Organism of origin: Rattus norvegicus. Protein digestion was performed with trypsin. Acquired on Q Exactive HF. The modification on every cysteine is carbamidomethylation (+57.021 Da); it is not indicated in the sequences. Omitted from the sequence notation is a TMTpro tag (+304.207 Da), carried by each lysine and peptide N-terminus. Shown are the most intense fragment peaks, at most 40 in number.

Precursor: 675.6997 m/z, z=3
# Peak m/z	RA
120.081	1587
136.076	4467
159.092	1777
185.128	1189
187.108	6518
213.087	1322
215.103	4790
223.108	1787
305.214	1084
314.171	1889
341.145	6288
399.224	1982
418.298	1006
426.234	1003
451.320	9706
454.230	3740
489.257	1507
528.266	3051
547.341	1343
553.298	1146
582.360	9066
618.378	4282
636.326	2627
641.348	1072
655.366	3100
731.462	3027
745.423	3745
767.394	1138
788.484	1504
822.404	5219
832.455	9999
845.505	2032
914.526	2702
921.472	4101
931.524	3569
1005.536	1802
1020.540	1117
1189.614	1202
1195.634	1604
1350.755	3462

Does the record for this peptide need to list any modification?
Negative.

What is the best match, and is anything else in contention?
IEALGGCVVWFGAWR, 0.90

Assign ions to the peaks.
[(120.081, "imm(F)"), (159.092, "imm(W)"), (305.214, "tag ion"), (314.171, "int. EAL"), (418.298, "b1"), (489.257, "y4"), (547.341, "b2"), (618.378, "b3"), (636.326, "y5"), (731.462, "b4"), (788.484, "b5"), (822.404, "y6"), (845.505, "b6"), (921.472, "y7"), (1005.536, "b7"), (1020.540, "y8")]

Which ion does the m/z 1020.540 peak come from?
m/z 1020.540 is due to y8, that is, the last 8 residues (VVWFGAWR), charge 1+.

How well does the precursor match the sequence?
From the calculated m/z, 675.6948, an error of +7.2 ppm follows.